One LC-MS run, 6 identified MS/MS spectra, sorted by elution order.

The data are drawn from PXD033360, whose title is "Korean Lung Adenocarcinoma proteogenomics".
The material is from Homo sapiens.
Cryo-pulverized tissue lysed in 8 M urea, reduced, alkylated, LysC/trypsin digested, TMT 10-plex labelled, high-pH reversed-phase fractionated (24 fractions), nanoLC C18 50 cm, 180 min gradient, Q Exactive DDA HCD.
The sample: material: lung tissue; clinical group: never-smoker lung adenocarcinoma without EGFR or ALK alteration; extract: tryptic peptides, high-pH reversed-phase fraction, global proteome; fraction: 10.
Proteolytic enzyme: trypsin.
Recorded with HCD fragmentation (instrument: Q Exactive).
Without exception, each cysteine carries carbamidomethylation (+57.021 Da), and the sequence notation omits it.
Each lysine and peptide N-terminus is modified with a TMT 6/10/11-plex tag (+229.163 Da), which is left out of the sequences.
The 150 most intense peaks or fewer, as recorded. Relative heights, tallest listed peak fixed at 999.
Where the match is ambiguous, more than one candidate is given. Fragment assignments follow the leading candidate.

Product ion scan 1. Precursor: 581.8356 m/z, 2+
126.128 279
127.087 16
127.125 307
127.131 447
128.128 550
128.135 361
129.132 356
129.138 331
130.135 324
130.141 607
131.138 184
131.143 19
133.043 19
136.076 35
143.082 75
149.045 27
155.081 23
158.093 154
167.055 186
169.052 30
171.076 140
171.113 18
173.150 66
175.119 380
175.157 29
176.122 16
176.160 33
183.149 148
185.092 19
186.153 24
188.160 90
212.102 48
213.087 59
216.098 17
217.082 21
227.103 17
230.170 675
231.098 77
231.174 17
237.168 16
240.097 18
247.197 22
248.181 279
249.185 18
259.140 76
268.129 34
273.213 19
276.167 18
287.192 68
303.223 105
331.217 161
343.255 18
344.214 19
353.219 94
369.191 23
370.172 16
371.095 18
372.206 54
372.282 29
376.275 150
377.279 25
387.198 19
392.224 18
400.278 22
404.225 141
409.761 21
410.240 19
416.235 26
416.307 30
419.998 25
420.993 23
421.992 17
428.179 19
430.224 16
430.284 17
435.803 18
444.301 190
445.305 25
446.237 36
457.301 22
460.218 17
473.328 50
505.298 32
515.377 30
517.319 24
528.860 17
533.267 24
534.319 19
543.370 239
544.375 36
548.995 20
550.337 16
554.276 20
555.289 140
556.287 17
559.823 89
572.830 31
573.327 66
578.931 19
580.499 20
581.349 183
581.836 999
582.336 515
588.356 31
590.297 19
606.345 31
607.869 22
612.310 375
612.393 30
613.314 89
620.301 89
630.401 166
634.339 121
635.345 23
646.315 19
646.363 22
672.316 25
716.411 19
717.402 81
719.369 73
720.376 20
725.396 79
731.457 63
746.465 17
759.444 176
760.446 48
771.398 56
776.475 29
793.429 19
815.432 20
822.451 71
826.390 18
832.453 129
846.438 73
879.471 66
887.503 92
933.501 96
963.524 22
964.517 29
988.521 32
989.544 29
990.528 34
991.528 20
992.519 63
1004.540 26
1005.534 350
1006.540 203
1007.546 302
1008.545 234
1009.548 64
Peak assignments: 175.119 [y1]; 276.167 [y2]; 404.225 [y3]; 832.453 [y7]; 331.217 [b1]; 646.363 [b4]; 759.444 [b5]; 887.503 [b6]; 158.093 [y1-NH3]; 259.140 [y2-NH3]; 387.198 [y3-NH3]; 815.432 [y7-NH3]; 303.223 [a1]; 572.830 [prec-H2O^2+]; 573.327 [prec-NH3^2+]; 581.836 [prec^2+]; 230.170 [intact tag]; 126.128 [reporter ion]; 127.125 [reporter ion]; 127.131 [reporter ion]; 128.128 [reporter ion]; 128.135 [reporter ion]; 129.132 [reporter ion]; 129.138 [reporter ion]; 130.135 [reporter ion]; 130.141 [reporter ion]; 131.138 [reporter ion]; 131.143 [reporter ion]; 176.122 [y1 isotope]; 231.174 [intact tag isotope]; 582.336 [prec^2+ isotope]; 760.446 [b5 isotope]
Best match: TDLSIQTR (0.95)
Protein: Dynein axonemal heavy chain 12 (DNAH12, Q6ZR08) | Precursor neutral mass: 1161.657 Da | Order not shown by the fragments: D2-S4

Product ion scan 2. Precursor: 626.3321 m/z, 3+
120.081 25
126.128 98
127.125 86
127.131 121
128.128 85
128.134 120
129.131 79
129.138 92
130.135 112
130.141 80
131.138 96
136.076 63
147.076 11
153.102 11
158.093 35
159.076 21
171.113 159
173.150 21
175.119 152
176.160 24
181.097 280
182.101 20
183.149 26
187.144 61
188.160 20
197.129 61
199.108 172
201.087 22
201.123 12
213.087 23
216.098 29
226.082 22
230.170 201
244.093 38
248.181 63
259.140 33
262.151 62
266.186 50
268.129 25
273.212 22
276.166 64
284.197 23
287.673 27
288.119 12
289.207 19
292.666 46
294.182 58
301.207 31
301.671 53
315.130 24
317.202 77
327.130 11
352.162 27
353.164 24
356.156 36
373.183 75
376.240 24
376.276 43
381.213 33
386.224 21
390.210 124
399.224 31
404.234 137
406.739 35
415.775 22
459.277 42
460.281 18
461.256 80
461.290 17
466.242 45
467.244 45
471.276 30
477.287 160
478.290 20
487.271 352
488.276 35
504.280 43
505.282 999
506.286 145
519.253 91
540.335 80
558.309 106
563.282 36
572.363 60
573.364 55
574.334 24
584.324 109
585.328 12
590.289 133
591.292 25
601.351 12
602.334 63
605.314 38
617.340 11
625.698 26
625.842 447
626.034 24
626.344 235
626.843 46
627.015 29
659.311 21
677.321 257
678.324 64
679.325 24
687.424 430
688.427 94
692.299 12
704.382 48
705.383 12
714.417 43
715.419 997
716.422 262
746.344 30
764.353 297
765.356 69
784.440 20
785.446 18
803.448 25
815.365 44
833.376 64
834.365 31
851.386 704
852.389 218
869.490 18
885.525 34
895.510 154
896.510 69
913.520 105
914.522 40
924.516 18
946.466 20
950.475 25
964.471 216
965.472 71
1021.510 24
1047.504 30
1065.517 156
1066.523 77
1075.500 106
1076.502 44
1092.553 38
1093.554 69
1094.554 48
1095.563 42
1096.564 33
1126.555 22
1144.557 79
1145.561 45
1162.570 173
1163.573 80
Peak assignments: 175.119 [y1]; 276.166 [y2]; 390.210 [y3]; 519.253 [y4]; 590.289 [y5]; 677.321 [y6]; 764.353 [y7]; 851.386 [y8]; 964.471 [y9]; 1065.517 [y10]; 1162.570 [y11]; 317.202 [b1]; 404.234 [b2]; 505.282 [b3]; 602.334 [b4]; 715.419 [b5]; 913.520 [b7]; 158.093 [y1-NH3]; 259.140 [y2-NH3]; 373.183 [y3-NH3]; 659.311 [y6-H2O]; 746.344 [y7-H2O]; 833.376 [y8-H2O]; 834.365 [y8-NH3]; 946.466 [y9-H2O]; 1047.504 [y10-H2O]; 1144.557 [y11-H2O]; 386.224 [b2-H2O]; 487.271 [b3-H2O]; 584.324 [b4-H2O]; 895.510 [b7-H2O]; 289.207 [a1]; 376.240 [a2]; 477.287 [a3]; 687.424 [a5]; 885.525 [a7]; 159.076 [internal-SA]; 171.113 [internal-TP-CO]; 181.097 [internal-TP-H2O]; 199.108 [internal-TP]; 201.087 [internal-AE]; 201.123 [internal-IS]; 216.098 [internal-NT]; 226.082 [internal-EN-H2O]; 244.093 [internal-EN]; 288.119 [internal-SAE]; 315.130 [internal-AEN]; 399.224 [internal-STPL]; 230.170 [intact tag]; 126.128 [reporter ion]; 127.125 [reporter ion]; 127.131 [reporter ion]; 128.128 [reporter ion]; 128.134 [reporter ion]; 129.131 [reporter ion]; 129.138 [reporter ion]; 130.135 [reporter ion]; 130.141 [reporter ion]; 131.138 [reporter ion]; 182.101 [internal-TP-H2O isotope]; 478.290 [a3 isotope]; 488.276 [b3-H2O isotope]; 506.286 [b3 isotope]; 585.328 [b4-H2O isotope]; 591.292 [y5 isotope]; 678.324 [y6 isotope]; 679.325 [y6 2nd isotope]; 688.427 [a5 isotope]; 716.422 [b5 isotope]; 765.356 [y7 isotope]; 852.389 [y8 isotope]; 896.510 [b7-H2O isotope]; 914.522 [b7 isotope]; 965.472 [y9 isotope]; 1066.523 [y10 isotope]; 1145.561 [y11-H2O isotope]; 1163.573 [y11 isotope]
Best match: SSTPLPTISSSAENTR (0.99)
Protein: Lamina-associated polypeptide 2, isoform alpha (TMPO, P42166) | Precursor neutral mass: 1875.974 Da | Order not shown by the fragments: none

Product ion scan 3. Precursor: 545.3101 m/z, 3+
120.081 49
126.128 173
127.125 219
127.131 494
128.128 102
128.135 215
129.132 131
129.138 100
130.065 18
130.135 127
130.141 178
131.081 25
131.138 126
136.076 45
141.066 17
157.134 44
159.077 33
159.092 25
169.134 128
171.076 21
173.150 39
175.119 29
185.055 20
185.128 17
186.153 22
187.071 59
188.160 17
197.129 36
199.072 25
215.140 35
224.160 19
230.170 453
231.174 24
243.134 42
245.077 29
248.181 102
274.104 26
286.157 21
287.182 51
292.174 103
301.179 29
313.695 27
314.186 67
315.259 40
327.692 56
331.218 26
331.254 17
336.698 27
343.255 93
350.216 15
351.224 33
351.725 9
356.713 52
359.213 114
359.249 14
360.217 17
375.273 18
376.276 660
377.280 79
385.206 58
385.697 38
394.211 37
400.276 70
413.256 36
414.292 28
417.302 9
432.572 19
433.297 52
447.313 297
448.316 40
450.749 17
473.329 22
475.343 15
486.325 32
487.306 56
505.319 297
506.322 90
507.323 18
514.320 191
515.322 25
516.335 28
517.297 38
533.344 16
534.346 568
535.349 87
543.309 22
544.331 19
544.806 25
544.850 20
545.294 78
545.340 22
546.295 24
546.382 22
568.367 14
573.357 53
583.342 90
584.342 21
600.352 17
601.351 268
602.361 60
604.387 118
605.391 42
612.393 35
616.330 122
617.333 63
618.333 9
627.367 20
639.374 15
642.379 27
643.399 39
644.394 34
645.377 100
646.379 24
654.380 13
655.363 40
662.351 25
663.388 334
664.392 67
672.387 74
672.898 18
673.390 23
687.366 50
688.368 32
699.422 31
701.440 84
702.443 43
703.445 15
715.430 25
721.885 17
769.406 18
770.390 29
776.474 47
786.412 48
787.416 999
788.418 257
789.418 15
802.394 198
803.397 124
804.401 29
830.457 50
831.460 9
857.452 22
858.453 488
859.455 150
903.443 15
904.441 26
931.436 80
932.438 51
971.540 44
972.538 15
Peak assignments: 376.276 [y1]; 447.313 [y2]; 224.160 [y2^2+]; 534.346 [y3]; 663.388 [y4]; 776.474 [y5]; 343.255 [b1]; 400.276 [b2]; 514.320 [b3]; 601.351 [b4]; 672.387 [b5]; 787.416 [b6]; 858.453 [b7]; 971.540 [b8]; 359.249 [y1-NH3]; 516.335 [y3-H2O]; 645.377 [y4-H2O]; 583.342 [b4-H2O]; 654.380 [b5-H2O]; 655.363 [b5-NH3]; 769.406 [b6-H2O]; 770.390 [b6-NH3]; 315.259 [a1]; 486.325 [a3]; 573.357 [a4]; 644.394 [a5]; 830.457 [a7]; 131.081 [internal-SA-CO]; 141.066 [internal-SA-H2O]; 157.134 [internal-AL-CO]; 159.077 [internal-SA]; 185.128 [internal-AL]; 187.071 [internal-AD]; 215.140 [internal-LE-CO]; 243.134 [internal-LE]; 274.104 [internal-SAD]; 230.170 [intact tag]; 126.128 [reporter ion]; 127.125 [reporter ion]; 127.131 [reporter ion]; 128.128 [reporter ion]; 128.135 [reporter ion]; 129.132 [reporter ion]; 129.138 [reporter ion]; 130.135 [reporter ion]; 130.141 [reporter ion]; 131.138 [reporter ion]; 231.174 [intact tag isotope]; 377.280 [y1 isotope]; 448.316 [y2 isotope]; 515.322 [b3 isotope]; 535.349 [y3 isotope]; 584.342 [b4-H2O isotope]; 646.379 [y4-H2O isotope]; 664.392 [y4 isotope]; 673.390 [b5 isotope]; 788.418 [b6 isotope]; 789.418 [b6 2nd isotope]; 831.460 [a7 isotope]; 859.455 [b7 isotope]; 972.538 [b8 isotope]
Best match: LGNSADALESAK (0.99)
Protein: Peroxisomal membrane protein 11B (PEX11B, O96011) | Precursor neutral mass: 1632.908 Da | Order not shown by the fragments: none

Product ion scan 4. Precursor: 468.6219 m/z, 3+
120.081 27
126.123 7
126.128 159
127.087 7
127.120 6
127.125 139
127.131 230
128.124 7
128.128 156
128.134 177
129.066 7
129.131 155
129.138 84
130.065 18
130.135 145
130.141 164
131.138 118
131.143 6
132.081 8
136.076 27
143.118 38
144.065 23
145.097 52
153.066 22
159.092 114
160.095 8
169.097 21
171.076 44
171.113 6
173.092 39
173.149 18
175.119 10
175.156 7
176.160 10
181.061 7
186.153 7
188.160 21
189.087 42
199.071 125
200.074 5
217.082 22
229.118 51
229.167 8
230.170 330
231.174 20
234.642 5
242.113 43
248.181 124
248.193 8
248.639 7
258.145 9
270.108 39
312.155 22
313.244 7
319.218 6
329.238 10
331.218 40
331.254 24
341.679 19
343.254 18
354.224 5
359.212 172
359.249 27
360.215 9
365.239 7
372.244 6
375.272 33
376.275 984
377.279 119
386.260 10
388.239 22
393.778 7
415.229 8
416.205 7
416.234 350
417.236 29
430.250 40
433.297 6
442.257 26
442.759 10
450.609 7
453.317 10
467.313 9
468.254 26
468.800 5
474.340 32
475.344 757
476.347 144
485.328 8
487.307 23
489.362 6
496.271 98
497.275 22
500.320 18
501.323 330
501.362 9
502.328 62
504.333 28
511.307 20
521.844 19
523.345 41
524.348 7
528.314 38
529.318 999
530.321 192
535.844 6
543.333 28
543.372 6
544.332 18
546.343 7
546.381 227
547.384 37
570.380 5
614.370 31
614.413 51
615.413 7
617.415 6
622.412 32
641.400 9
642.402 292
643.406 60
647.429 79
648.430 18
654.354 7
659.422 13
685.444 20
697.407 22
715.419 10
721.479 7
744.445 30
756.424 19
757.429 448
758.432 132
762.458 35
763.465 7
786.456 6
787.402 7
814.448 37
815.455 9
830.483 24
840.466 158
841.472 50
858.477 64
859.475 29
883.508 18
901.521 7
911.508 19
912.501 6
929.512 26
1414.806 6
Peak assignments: 376.275 [y1]; 475.344 [y2]; 546.381 [y3]; 647.429 [y4]; 762.458 [y5]; 359.212 [b1]; 416.234 [b2]; 529.318 [b3]; 642.402 [b4]; 757.429 [b5]; 858.477 [b6]; 929.512 [b7]; 359.249 [y1-NH3]; 744.445 [y5-H2O]; 511.307 [b3-H2O]; 840.466 [b6-H2O]; 911.508 [b7-H2O]; 331.218 [a1]; 388.239 [a2]; 501.323 [a3]; 830.483 [a6]; 901.521 [a7]; 143.118 [internal-GL-CO]; 145.097 [internal-TA-CO]; 171.113 [internal-GL]; 173.092 [internal-TA]; 189.087 [internal-DT-CO]; 199.071 [internal-DT-H2O]; 217.082 [internal-DT]; 229.118 [internal-ID]; 230.170 [intact tag]; 126.123 [reporter ion]; 126.128 [reporter ion]; 127.120 [reporter ion]; 127.125 [reporter ion]; 127.131 [reporter ion]; 128.124 [reporter ion]; 128.128 [reporter ion]; 128.134 [reporter ion]; 129.131 [reporter ion]; 129.138 [reporter ion]; 130.135 [reporter ion]; 130.141 [reporter ion]; 131.138 [reporter ion]; 131.143 [reporter ion]; 200.074 [internal-DT-H2O isotope]; 231.174 [intact tag isotope]; 360.215 [b1 isotope]; 377.279 [y1 isotope]; 417.236 [b2 isotope]; 476.347 [y2 isotope]; 502.328 [a3 isotope]; 530.321 [b3 isotope]; 547.384 [y3 isotope]; 643.406 [b4 isotope]; 648.430 [y4 isotope]; 758.432 [b5 isotope]; 763.465 [y5 isotope]; 841.472 [b6-H2O isotope]; 859.475 [b6 isotope]
Best match: EGLIDTAVK (0.99)
Protein: DNA-directed RNA polymerase II subunit RPB1 (POLR2A, P24928) | Precursor neutral mass: 1402.844 Da | Order not shown by the fragments: none

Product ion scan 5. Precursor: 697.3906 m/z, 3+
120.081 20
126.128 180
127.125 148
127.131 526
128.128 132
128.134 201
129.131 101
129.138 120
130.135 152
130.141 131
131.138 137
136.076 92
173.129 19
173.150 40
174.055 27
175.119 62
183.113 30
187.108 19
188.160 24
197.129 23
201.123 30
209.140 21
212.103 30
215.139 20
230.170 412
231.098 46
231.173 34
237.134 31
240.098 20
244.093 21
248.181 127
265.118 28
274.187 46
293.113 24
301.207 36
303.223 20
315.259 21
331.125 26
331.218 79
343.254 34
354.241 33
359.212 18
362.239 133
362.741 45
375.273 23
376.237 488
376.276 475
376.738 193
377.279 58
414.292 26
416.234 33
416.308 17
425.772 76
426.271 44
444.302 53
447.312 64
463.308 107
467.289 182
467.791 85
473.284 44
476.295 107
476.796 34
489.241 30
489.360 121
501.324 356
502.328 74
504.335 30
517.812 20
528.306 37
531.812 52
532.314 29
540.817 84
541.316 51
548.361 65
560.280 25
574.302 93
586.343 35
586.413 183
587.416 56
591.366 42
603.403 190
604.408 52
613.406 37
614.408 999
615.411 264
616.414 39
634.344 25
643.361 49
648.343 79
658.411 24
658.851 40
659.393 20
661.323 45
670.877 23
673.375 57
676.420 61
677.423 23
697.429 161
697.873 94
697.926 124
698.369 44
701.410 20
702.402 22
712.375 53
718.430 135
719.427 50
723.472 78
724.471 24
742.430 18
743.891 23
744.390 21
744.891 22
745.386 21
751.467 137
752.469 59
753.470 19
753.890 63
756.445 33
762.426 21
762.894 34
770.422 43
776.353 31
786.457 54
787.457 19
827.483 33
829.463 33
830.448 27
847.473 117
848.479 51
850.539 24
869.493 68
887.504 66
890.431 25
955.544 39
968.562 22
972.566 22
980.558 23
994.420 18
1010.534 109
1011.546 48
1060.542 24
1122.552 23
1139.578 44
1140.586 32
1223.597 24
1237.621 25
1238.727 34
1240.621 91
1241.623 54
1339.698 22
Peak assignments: 376.276 [y1]; 489.360 [y2]; 603.403 [y3]; 718.430 [y4]; 847.473 [y5]; 1010.534 [y6]; 1139.578 [y7]; 1240.621 [y8]; 1339.698 [y9]; 331.218 [b1]; 444.302 [b2]; 501.324 [b3]; 614.408 [b4]; 751.467 [b5]; 376.237 [b5^2+]; 850.539 [b6]; 425.772 [b6^2+]; 476.295 [b7^2+]; 540.817 [b8^2+]; 701.410 [y4-NH3]; 829.463 [y5-H2O]; 830.448 [y5-NH3]; 1122.552 [y7-NH3]; 1223.597 [y8-NH3]; 467.289 [b7-H2O^2+]; 531.812 [b8-H2O^2+]; 303.223 [a1]; 416.308 [a2]; 586.413 [a4]; 723.472 [a5]; 173.129 [internal-VT-CO]; 183.113 [internal-VT-H2O]; 201.123 [internal-VT]; 209.140 [internal-HV-CO]; 231.098 [internal-TE]; 237.134 [internal-HV]; 265.118 [internal-EY-CO]; 293.113 [internal-EY]; 136.076 [imm(Y)]; 230.170 [intact tag]; 126.128 [reporter ion]; 127.125 [reporter ion]; 127.131 [reporter ion]; 128.128 [reporter ion]; 128.134 [reporter ion]; 129.131 [reporter ion]; 129.138 [reporter ion]; 130.135 [reporter ion]; 130.141 [reporter ion]; 131.138 [reporter ion]; 231.173 [intact tag isotope]; 376.738 [b5^2+ isotope]; 377.279 [y1 isotope]; 426.271 [b6^2+ isotope]; 467.791 [b7-H2O^2+ isotope]; 476.796 [b7^2+ isotope]; 502.328 [b3 isotope]; 532.314 [b8-H2O^2+ isotope]; 541.316 [b8^2+ isotope]; 587.416 [a4 isotope]; 604.408 [y3 isotope]; 615.411 [b4 isotope]; 616.414 [b4 2nd isotope]; 719.427 [y4 isotope]; 724.471 [a5 isotope]; 752.469 [b5 isotope]; 753.470 [b5 2nd isotope]; 848.479 [y5 isotope]; 1011.546 [y6 isotope]; 1140.586 [y7 isotope]; 1241.623 [y8 isotope]
Best match: TIGLHVTEYEDNLK (0.99)
Protein: Electron transfer flavoprotein-ubiquinone oxidoreductase, mitochondrial (ETFDH, Q16134) | Precursor neutral mass: 2089.150 Da | Order not shown by the fragments: none

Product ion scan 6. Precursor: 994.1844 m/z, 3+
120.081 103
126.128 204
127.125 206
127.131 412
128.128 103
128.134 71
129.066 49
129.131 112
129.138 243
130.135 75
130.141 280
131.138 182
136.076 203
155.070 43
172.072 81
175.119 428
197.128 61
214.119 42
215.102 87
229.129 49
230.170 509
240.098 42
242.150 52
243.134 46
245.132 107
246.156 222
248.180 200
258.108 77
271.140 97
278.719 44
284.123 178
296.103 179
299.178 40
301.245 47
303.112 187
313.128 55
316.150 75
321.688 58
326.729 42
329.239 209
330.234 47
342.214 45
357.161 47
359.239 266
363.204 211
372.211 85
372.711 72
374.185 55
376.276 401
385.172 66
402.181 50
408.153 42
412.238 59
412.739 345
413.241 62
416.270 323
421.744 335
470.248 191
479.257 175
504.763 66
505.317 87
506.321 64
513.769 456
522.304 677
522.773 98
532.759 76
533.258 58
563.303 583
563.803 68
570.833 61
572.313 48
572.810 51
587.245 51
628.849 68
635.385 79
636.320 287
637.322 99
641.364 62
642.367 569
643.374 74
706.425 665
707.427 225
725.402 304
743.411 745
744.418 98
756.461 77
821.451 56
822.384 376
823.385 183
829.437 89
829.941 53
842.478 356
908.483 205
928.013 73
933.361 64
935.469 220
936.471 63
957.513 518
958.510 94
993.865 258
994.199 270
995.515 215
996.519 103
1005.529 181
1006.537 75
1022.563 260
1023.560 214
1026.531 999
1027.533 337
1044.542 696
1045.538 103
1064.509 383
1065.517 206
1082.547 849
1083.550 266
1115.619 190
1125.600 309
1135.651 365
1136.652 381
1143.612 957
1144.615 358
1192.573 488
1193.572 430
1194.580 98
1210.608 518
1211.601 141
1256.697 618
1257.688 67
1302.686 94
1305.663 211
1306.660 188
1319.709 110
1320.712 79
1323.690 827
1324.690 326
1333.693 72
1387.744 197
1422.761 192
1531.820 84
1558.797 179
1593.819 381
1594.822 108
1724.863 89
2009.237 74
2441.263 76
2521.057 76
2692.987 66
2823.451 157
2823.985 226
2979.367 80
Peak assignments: 175.119 [y1]; 246.156 [y2]; 359.239 [y3]; 522.304 [y4]; 635.385 [y5]; 706.425 [y6]; 821.451 [y7]; 908.483 [y8]; 1082.547 [y10]; 1210.608 [y11]; 1323.690 [y12]; 1422.761 [y13]; 1593.819 [y15]; 1724.863 [y16]; 329.239 [b1]; 416.270 [b2]; 642.367 [b4]; 743.411 [b5]; 842.478 [b6]; 957.513 [b7]; 1044.542 [b8]; 1143.612 [b9]; 1256.697 [b10]; 1387.744 [b11]; 1558.797 [b13]; 229.129 [y2-NH3]; 342.214 [y3-NH3]; 725.402 [b5-H2O]; 1026.531 [b8-H2O]; 1125.600 [b9-H2O]; 2441.263 [b22-H2O]; 301.245 [a1]; 1115.619 [a9]; 172.072 [internal-GN]; 214.119 [internal-NV]; 215.102 [internal-VD]; 242.150 [internal-LQ]; 245.132 [internal-IM]; 271.140 [internal-GNV]; 303.112 [internal-MGN]; 316.150 [internal-TVD]; 402.181 [internal-MGNV]; 136.076 [imm(Y)]; 230.170 [intact tag]; 126.128 [reporter ion]; 127.125 [reporter ion]; 127.131 [reporter ion]; 128.128 [reporter ion]; 128.134 [reporter ion]; 129.131 [reporter ion]; 129.138 [reporter ion]; 130.135 [reporter ion]; 130.141 [reporter ion]; 131.138 [reporter ion]; 643.374 [b4 isotope]; 707.427 [y6 isotope]; 744.418 [b5 isotope]; 958.510 [b7 isotope]; 1027.533 [b8-H2O isotope]; 1045.538 [b8 isotope]; 1083.550 [y10 isotope]; 1144.615 [b9 isotope]; 1211.601 [y11 isotope]; 1324.690 [y12 isotope]; 1594.822 [y15 isotope]
Best match: VSPETVDSVIMGNVLQSSSDAIYLAR (0.99)
Protein: 3-ketoacyl-CoA thiolase, mitochondrial (ACAA2, P42765) | Precursor neutral mass: 2979.531 Da | Order not shown by the fragments: P3-E4, G12-N13